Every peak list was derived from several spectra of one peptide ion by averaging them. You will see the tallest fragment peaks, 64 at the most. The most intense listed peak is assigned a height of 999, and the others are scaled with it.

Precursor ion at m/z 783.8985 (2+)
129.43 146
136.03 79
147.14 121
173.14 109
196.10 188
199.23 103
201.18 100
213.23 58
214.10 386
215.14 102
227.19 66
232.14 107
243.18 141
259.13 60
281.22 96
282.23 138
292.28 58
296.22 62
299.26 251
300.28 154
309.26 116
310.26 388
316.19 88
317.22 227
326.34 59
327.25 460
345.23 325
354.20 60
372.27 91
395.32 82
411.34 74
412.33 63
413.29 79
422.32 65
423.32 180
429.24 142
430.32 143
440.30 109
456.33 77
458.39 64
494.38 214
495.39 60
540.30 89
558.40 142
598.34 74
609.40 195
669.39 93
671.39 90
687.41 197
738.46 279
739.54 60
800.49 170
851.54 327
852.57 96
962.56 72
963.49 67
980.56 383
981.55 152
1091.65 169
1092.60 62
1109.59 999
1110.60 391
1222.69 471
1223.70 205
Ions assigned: 147.14 = y1 +K, 310.26 = y2 +Y, 423.32 = y3 +I, 494.38 = y4 +A, 609.40 = y5 +D, 738.46 = y6 +E, 851.54 = y7 +L, 980.56 = y8 +E, 1109.59 = y9 +E, 1222.69 = y10 +I, 232.14 = b3 +GSS, 345.23 = b4 +L, 458.39 = b5 +I, 292.28 = y2-H2O, 962.56 = y8-H2O, 1091.65 = y9-H2O, 214.10 = b3-H2O, 327.25 = b4-H2O, 440.30 = b5-H2O, 317.22 = a4, 430.32 = a5, 136.03 = immonium Y, 495.39 = y4 M+1, 739.54 = y6 M+1, 852.57 = y7 M+1, 981.55 = y8 M+1, 1110.60 = y9 M+1, 1223.70 = y10 M+1
Potential peptides:
* GSSLIEELEDAIYK | 0.99
Modified residues: none
Formula: C69H111N15O26
Theoretical neutral mass: 1565.7825 Da
Cleavages seen: 11 of 13
Residues whose order the peaks leave open: G1-S3

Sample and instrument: The sample is from Zea mays. Note that fragmentation was by HCD. Fragment tolerance: 0.5 m/z.